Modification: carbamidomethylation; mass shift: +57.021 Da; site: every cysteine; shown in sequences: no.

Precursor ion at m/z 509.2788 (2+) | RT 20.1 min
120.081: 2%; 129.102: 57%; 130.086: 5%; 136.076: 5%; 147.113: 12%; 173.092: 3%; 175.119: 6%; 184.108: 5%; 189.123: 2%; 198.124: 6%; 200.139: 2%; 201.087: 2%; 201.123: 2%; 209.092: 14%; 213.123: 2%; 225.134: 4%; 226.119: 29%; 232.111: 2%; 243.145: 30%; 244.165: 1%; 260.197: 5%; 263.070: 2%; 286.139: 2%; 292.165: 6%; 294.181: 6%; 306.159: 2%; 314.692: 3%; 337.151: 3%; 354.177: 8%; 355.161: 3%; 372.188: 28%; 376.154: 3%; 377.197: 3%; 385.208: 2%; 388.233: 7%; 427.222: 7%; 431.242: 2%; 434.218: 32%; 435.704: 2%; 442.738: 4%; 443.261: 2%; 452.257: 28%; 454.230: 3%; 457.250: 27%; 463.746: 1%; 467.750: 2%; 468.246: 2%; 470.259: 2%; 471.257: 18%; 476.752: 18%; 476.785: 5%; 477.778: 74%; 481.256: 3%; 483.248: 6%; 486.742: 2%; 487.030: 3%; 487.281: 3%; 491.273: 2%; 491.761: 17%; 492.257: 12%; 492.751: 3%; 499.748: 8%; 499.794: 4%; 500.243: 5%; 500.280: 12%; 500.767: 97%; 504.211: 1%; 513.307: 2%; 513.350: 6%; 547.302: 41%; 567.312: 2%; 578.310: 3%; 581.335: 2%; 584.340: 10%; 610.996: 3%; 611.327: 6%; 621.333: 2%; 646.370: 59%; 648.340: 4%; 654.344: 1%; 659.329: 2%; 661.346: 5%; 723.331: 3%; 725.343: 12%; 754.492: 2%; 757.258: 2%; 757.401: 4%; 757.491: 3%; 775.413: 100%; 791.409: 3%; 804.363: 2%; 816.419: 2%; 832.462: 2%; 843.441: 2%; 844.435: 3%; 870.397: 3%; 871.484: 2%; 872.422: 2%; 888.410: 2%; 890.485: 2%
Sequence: NKEVLGAMR
Assignment confidence: 0.99
PTMs: none | Calculated mass: 1016.5437 Da | Precursor error: -0.6 ppm | Share of listed intensity explained: 52% | Residues the ladder does not order: none
Fragment ions: y(1) = 175.119; y(2) = 306.159; y(3) = 377.197; y(4) = 434.218; y(5) = 547.302; y(6) = 646.370; y(7) = 775.413; y(8)++ = 452.257; b(2) = 243.145; b(3) = 372.188; b(4) = 471.257; b(5) = 584.340; b(8) = 843.441; y(7)-H2O = 757.401; b(2)-H2O = 225.134; b(2)-NH3 = 226.119; b(3)-H2O = 354.177; b(3)-NH3 = 355.161; b(4)-NH3 = 454.230; b(5)-NH3 = 567.312; a(4) = 443.261; precursor-NH3++ = 500.767

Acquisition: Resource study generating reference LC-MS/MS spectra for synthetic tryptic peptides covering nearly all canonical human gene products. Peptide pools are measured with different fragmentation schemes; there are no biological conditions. Recorded for this sample: run type: standard. Fragmentation technique: HCD. Material: synthetic peptides.